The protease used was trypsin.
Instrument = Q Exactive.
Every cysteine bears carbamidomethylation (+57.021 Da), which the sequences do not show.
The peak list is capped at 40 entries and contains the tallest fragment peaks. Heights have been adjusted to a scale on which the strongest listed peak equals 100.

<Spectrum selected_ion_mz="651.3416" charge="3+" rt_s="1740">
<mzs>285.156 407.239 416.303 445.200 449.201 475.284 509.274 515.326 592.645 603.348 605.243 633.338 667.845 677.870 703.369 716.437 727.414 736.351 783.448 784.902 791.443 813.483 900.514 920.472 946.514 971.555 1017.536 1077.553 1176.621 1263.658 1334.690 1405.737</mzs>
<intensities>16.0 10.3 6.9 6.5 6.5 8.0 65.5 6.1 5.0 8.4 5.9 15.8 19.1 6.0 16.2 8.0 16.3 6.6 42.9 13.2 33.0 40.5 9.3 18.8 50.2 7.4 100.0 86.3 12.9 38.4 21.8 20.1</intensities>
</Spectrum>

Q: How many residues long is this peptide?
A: Residue count: 17.

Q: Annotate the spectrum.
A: 416.303 [y3], 783.448 [y6], 946.514 [y7], 1077.553 [y8], 1176.621 [y9], 1263.658 [y10], 1334.690 [y11], 667.845 [y11^2], 1405.737 [y12], 703.369 [y12^2], 784.902 [y13^2], 285.156 [b3]

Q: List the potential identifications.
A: VGQVYAASVMYGYFLKR
Confidence: 99%
Looks chimeric with: YSGVDTLLEASPLQGATVK (3+), giving 603.348 [y6], 736.351 [b7], 813.483 [y8], 900.514 [y9], 971.555 [y10]